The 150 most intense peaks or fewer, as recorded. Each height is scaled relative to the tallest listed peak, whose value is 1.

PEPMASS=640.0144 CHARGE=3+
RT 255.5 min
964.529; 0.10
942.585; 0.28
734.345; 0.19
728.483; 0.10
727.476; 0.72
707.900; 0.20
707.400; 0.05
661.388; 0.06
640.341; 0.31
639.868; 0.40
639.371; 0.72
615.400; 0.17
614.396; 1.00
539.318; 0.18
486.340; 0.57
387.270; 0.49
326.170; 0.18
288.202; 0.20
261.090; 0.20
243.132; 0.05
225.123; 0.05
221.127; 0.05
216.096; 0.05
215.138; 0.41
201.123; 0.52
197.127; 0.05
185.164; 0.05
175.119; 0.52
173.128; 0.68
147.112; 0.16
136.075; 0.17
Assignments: y(1) 175.119, a(2) 215.138, int(SQ) 216.096, b(2)-H2O 225.123, b(2) 243.132, y(2) 288.202, b(3)-H2O 326.170, y(3) 387.270, y(4) 486.340, y(5) 614.396, y(5) iso1 615.400, y(6) 727.476, y(6) iso1 728.483, b(6) 734.345, y(8) 942.585
Likeliest peptide: ELTFQDLESQLQVVIR
Chance of being right: 0.50
Other contenders: EITFQDLESQLQVVIR - 0.50
These differ only by I and L, which have the same mass.

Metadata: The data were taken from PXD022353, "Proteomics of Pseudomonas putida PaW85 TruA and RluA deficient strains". The biological source of the sample is Pseudomonas putida KT2440. Proteins were digested with trypsin. MS used: LTQ Orbitrap XL.